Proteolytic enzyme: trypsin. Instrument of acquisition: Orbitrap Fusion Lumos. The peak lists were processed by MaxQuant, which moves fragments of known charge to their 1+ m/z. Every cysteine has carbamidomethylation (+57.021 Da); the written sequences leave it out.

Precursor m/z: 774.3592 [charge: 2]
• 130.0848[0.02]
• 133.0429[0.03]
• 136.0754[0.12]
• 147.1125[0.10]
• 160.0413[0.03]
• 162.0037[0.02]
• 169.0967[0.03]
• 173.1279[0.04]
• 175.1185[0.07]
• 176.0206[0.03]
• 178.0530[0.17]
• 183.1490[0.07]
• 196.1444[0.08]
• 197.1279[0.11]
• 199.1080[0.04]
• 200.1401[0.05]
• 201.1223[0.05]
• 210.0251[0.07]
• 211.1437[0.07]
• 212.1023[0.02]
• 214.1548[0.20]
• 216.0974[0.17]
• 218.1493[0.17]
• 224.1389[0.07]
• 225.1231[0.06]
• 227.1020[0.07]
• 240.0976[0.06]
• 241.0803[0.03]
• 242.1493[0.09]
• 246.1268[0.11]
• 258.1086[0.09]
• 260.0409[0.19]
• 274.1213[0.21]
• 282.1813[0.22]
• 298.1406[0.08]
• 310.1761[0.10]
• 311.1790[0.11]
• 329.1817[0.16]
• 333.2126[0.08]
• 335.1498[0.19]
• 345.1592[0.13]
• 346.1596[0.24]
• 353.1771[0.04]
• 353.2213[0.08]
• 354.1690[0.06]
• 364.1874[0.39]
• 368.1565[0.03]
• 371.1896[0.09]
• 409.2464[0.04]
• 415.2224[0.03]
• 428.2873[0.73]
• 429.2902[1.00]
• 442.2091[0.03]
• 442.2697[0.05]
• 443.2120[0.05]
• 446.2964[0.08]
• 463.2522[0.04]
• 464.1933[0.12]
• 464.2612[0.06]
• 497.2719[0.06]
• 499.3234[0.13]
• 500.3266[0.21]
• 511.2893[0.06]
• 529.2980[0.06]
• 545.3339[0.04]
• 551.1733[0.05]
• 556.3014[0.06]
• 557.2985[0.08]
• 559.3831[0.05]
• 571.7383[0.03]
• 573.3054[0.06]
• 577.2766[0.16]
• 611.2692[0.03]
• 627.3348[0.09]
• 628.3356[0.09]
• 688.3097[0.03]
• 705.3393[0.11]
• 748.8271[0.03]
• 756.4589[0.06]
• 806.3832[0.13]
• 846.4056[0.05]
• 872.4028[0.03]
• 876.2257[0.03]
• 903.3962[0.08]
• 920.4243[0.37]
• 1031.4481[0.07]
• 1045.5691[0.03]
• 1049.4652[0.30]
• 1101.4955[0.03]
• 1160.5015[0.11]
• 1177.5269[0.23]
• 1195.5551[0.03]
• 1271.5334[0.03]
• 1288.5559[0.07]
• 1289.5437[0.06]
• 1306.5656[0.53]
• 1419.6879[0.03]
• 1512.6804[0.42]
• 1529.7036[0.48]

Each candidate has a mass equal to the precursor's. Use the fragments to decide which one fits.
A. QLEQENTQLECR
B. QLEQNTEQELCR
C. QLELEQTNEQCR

(A)

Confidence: firm
Assignments:
133.0429 C(cam) immonium
175.1185 y1
214.1548 a2
224.1389 b2-H2O
225.1231 b2-NH3
242.1493 b2
335.1498 y2
353.1771 b3-H2O
354.1690 b3-NH3
371.1896 b3
464.1933 y3
577.2766 y4
611.2692 b5-NH3
688.3097 y5-NH3
705.3393 y5
806.3832 y6
903.3962 y7-NH3
920.4243 y7
1031.4481 y8-H2O
1049.4652 y8
1160.5015 y9-NH3
1177.5269 y9
1195.5551 b10-H2O
1288.5559 y10-H2O
1289.5437 y10-NH3
1306.5656 y10